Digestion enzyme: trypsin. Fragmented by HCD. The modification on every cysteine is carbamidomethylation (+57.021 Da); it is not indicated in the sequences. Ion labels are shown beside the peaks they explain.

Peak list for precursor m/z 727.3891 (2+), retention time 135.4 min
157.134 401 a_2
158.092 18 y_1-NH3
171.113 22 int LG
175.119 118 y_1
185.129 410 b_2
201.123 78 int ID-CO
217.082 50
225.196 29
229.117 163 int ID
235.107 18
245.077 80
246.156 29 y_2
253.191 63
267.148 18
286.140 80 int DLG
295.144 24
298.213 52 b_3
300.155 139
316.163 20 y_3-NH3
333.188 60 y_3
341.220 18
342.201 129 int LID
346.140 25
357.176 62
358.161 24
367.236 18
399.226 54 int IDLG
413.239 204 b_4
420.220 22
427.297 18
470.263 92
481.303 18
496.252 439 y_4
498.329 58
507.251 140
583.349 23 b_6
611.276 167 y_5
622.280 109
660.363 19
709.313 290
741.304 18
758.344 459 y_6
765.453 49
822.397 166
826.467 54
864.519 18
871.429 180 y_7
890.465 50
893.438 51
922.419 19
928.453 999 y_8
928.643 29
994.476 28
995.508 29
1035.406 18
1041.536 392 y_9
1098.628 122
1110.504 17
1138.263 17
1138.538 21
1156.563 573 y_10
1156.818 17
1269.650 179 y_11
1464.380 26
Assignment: ALIDLGLFDYSAR - 99%
Calculated mass: 1452.7613 Da
Precursor error: +1.6 ppm
Share of listed intensity explained: 72%
Backbone bonds with an ion: 11 of 12
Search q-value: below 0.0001
Protein match: DNA 3'-5' helicase (B9G79_03685, A0A1Z3N5H0)
Location: 612-624
Measured neutral mass: 1452.764 Da
Stretches of unproven order: A1-L2